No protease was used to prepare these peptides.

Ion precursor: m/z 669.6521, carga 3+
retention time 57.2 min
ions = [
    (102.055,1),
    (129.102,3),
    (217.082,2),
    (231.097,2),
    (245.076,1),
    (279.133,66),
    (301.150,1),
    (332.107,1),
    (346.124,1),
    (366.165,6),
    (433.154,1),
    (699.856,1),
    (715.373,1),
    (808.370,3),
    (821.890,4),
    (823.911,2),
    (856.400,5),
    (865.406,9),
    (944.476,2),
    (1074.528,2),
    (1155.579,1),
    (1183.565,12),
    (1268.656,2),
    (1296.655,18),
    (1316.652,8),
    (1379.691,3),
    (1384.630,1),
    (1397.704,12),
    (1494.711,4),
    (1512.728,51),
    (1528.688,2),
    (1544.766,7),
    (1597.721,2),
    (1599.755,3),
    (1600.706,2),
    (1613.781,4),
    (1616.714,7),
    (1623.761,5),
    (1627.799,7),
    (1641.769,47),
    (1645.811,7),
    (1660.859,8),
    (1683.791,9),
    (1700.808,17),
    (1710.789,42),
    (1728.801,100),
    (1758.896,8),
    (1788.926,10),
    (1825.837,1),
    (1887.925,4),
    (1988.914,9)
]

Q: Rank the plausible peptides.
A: KGDSSIRYFEITDESPY - secure

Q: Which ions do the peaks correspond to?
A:
ion	m/z
Imm-E	102.055
int(TD)	217.082
int(DE)	245.076
y2	279.133
b3	301.150
int(DES)	332.107
int(TDE)	346.124
y3	366.165
int(TDES)	433.154
a10	1155.579
b10	1183.565
a11	1268.656
b11	1296.655
b12-18	1379.691
b12	1397.704
b13-18	1494.711
b13	1512.728
a14	1613.781
b14-18	1623.761
b14	1641.769
a15	1700.808
b15-18	1710.789
b15	1728.801
b16	1825.837

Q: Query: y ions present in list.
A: y2 and y3.

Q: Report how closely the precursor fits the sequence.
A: The calculated m/z equals 669.6496; accordingly, the error equals +3.8 ppm.

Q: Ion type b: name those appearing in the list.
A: b3, b10, b11, b12, b13, b14, b15 and b16.